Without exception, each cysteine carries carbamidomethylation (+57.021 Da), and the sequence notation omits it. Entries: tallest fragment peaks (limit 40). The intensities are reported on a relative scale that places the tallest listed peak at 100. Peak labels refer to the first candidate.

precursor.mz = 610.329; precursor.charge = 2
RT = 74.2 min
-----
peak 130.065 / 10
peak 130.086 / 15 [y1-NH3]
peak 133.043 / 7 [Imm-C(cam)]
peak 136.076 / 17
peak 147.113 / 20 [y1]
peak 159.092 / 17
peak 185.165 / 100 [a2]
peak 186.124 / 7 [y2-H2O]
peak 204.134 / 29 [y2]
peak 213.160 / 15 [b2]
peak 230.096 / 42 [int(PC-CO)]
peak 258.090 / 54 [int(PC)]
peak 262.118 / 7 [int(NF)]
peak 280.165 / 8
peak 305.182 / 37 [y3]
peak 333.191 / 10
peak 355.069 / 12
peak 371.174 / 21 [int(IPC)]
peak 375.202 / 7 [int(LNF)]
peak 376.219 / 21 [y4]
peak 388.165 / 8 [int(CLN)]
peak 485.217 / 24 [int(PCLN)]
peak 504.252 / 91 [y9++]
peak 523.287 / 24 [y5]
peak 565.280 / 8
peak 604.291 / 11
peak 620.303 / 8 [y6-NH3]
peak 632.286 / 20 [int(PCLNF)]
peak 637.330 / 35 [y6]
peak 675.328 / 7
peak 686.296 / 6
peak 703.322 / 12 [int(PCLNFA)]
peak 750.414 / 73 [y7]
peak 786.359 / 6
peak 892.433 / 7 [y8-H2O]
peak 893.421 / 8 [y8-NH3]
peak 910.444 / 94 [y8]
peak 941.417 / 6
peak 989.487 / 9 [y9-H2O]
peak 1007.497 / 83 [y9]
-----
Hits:
#1 VIPCLNFATGK [99%]
PTMs: only the fixed ones | Chemical formula: C55H90N14O15S | Calculated mass: 1218.6431 Da | Bonds covered: 9 of 10 | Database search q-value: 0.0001 | From protein: GPI-anchored protein At1g27950 (KK1_019865, A0A151U8S6) | Measured neutral mass: 1218.643 Da

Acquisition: Sample organism: Cajanus cajan. Recorded for this sample: material: leaf. Digestion: trypsin. The peptides were measured on Q Exactive HF.